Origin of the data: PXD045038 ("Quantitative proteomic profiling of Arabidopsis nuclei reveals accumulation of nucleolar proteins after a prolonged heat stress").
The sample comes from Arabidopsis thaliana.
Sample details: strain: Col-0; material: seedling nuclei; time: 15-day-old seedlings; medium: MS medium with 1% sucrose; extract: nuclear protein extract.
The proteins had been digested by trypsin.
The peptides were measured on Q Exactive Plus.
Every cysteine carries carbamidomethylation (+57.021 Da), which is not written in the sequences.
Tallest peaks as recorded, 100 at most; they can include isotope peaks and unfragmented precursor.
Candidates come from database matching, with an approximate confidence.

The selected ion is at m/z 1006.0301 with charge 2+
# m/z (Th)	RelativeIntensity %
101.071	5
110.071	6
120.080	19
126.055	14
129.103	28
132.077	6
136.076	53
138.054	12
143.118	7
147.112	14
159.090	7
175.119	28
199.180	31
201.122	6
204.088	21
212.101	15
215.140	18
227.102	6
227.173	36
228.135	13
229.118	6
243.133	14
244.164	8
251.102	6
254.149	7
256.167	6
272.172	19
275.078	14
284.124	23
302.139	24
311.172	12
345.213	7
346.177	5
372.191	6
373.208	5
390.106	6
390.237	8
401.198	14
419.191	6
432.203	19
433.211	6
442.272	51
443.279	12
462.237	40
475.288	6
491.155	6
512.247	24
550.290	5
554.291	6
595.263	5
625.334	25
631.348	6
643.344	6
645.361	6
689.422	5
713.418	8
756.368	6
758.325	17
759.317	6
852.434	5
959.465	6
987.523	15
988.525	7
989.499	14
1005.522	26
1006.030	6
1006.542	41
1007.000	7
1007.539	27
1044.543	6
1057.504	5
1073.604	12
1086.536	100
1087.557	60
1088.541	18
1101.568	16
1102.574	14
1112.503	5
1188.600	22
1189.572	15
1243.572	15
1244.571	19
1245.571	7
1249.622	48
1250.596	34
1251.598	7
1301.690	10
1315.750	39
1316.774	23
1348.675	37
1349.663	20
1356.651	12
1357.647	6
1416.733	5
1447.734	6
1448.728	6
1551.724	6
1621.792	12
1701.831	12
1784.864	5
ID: ILYSSVVYPHNYGFVPR
Assignment confidence: 99%
Theoretical neutral mass: 2010.0363 Da
Error: +4.6 ppm
Bond coverage: 10 of 16
Assignments: [(175.119, "y1"), (272.172, "y2"), (852.434, "y7"), (989.499, "y8"), (1086.536, "y9"), (1249.622, "y10"), (1348.675, "y11"), (1447.734, "y12"), (1621.792, "y14"), (1784.864, "y15"), (227.173, "b2"), (390.237, "b3"), (645.361, "b6-H2O"), (199.180, "a2"), (373.208, "int SSVV"), (110.071, "immonium H"), (120.080, "immonium F"), (136.076, "immonium Y"), (1448.728, "y12 iso1")]